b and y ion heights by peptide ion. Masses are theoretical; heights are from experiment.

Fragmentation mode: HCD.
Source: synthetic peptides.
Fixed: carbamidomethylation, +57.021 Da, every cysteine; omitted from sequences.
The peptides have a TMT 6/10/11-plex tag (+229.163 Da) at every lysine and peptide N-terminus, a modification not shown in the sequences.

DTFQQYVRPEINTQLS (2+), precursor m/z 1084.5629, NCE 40
106.05: 0.030 "y1"
219.13: 0.040 "y2"
345.20: 1.000 "b1"
446.24: 0.520 "b2"
593.31: 0.410 "b3"
634.34: 0.160 "b8²⁺"
682.86: 0.020 "b9²⁺"
721.37: 0.440 "b4"
747.38: 0.220 "b10²⁺"
803.92: 0.050 "b11²⁺"
804.41: 0.050 "y7"
849.43: 0.550 "b5"
860.95: 0.140 "b12²⁺"
901.46: 0.060 "y8"
911.47: 0.120 "b13²⁺"
975.50: 0.180 "b14²⁺"
1012.49: 0.300 "b6"
1032.04: 0.030 "b15²⁺"
1057.56: 0.080 "y9"
1111.56: 0.200 "b7"
1156.63: 0.060 "y10"
1267.66: 0.030 "b8"
1319.70: 0.100 "y11"
1447.75: 0.060 "y12"
1493.76: 0.040 "b10"
1575.81: 0.040 "y13"
1722.88: 0.030 "y14"

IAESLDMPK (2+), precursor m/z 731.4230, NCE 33
343.25: 0.591 "b1"
376.28: 0.500 "y1"
414.29: 0.318 "b2"
460.26: 0.136 "y6²⁺"
473.33: 1.000 "y2"
543.33: 0.364 "b3"
604.37: 0.955 "y3"
630.37: 0.227 "b4"
719.40: 0.227 "y4"
743.45: 0.136 "b5"
832.48: 0.091 "y5"
858.48: 1.000 "b6"
919.51: 0.591 "y6"
989.52: 0.227 "b7"
1048.55: 0.091 "y7"
1119.59: 0.227 "y8"

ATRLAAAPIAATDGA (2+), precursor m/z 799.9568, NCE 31
147.08: 0.030 "y2"
262.10: 0.060 "y3"
301.21: 0.020 "b1"
363.15: 0.070 "y4"
434.19: 0.040 "y5"
442.78: 0.060 "b7²⁺"
491.31: 0.080 "b8²⁺"
505.23: 0.030 "y6"
547.85: 0.210 "b9²⁺"
558.36: 0.010 "b3"
583.37: 0.440 "b10²⁺"
618.88: 0.480 "b11²⁺"
669.41: 0.310 "b12²⁺"
715.36: 0.080 "y8"
726.92: 1.000 "b13²⁺"
742.48: 0.020 "b5"
755.43: 0.250 "b14²⁺"
786.40: 0.020 "y9"
813.51: 0.050 "b6"
884.55: 0.160 "b7"
1094.69: 0.080 "b9"
1165.73: 0.080 "b10"
1236.76: 0.080 "b11"
1298.71: 0.020 "y14"

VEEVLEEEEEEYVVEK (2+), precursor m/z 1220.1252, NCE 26
329.24: 0.390 "b1"
376.28: 0.990 "y1"
458.28: 0.470 "b2"
505.32: 1.000 "y2"
587.32: 0.460 "b3"
604.39: 0.940 "y3"
686.39: 0.750 "b4"
703.46: 0.370 "y4"
799.48: 0.730 "b5"
866.52: 0.580 "y5"
928.52: 0.820 "b6"
995.56: 0.340 "y6"
1057.56: 0.510 "b7"
1124.60: 0.350 "y7"
1186.60: 0.460 "b8"
1315.65: 0.470 "b9"
1382.69: 0.450 "y9"
1511.73: 0.380 "y10"
1640.77: 0.340 "y11"